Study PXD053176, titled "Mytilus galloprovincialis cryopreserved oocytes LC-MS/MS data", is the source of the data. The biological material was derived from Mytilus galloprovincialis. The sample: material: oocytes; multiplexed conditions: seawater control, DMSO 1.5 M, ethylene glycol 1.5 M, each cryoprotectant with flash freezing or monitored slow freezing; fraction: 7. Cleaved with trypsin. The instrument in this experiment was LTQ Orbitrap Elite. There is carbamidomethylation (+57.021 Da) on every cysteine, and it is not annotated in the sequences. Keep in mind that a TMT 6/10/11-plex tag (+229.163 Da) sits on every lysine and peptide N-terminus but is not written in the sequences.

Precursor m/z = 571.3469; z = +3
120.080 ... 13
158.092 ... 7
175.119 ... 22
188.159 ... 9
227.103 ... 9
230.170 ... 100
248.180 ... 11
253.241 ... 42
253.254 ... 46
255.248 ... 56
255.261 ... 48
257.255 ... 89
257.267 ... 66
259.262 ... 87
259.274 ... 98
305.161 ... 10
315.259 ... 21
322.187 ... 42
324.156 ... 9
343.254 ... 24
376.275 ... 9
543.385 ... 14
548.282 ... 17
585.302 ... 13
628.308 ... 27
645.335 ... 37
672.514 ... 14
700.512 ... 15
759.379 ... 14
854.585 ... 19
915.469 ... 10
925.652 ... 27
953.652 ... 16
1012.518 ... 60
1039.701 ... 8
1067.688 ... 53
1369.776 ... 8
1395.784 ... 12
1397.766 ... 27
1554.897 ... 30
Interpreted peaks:
175.12 y1+
322.19 y2+
548.28 y4+
645.34 y5+
759.38 y6+
915.47 y8+
1012.52 y9+
1369.78 y10+
343.25 b1+
700.51 b2+
854.59 b4+
953.65 b5+
1067.69 b6+
158.09 y1-NH3+
305.16 y2-NH3+
628.31 y5-NH3+
315.26 a1+
672.51 a2+
925.65 a5+
1039.70 a6+
324.16 PPE internal
120.08 immonium F
230.17 whole tag
Interpretation: LKPGVNPPEFR, probability 0.99
Molecular formula: C74[13C]8H132N18[15N]2O19
Intensity explained: 46%
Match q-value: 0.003
Protein: Vitellogenin (MGAL_10B083961, A0A8B6F3S5)
Location: 1100-1110
Taxon: Mytilus galloprovincialis
Cleavage: one end was not made by the enzyme
Residues the ladder does not order: P8-E9